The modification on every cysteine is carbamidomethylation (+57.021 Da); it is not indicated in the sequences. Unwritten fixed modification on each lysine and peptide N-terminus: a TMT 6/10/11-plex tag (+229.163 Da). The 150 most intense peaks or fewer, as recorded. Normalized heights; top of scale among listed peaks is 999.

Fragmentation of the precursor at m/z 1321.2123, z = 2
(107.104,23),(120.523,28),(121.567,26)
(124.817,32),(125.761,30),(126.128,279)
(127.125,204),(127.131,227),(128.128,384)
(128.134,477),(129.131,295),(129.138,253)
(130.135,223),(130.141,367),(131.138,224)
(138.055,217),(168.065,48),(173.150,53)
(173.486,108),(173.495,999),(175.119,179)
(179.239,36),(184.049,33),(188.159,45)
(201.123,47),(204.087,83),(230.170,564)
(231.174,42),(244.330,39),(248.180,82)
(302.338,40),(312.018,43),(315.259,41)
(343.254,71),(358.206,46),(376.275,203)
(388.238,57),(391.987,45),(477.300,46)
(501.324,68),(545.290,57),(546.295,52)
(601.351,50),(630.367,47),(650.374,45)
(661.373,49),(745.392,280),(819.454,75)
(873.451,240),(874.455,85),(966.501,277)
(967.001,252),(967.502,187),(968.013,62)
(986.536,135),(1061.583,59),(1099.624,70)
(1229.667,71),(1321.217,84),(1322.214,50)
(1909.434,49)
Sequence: GTLEDQIIQANPALEAFGN[Ammonia-loss]AK
Assignment confidence: likely
Peak annotations: tag reporter 126.128, tag reporter 127.125, tag reporter 127.131, tag reporter 128.128, tag reporter 128.134, tag reporter 129.131, tag reporter 129.138, tag reporter 130.135, tag reporter 130.141, tag reporter 131.138, cleaved tag 230.170, cleaved tag 13C 231.174, y(1) 376.275, b(2) 388.238, b(3) 501.324, y(4) 601.351, b(4) 630.367, b(5) 745.392, y(6) 819.454, b(6) 873.451, b(6) 13C 874.455, b(7) 986.536, y(8) 1061.583, b(8) 1099.624, y(10) 1229.667, precursor^2+ 1321.217

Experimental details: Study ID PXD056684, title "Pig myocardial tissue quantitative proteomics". The sample analysed here came from Sus scrofa domesticus. Conditions of this sample: strain: Large White; material: myocardial tissue. The peptides result from digestion with trypsin. Instrument and fragmentation method: Orbitrap Fusion, HCD.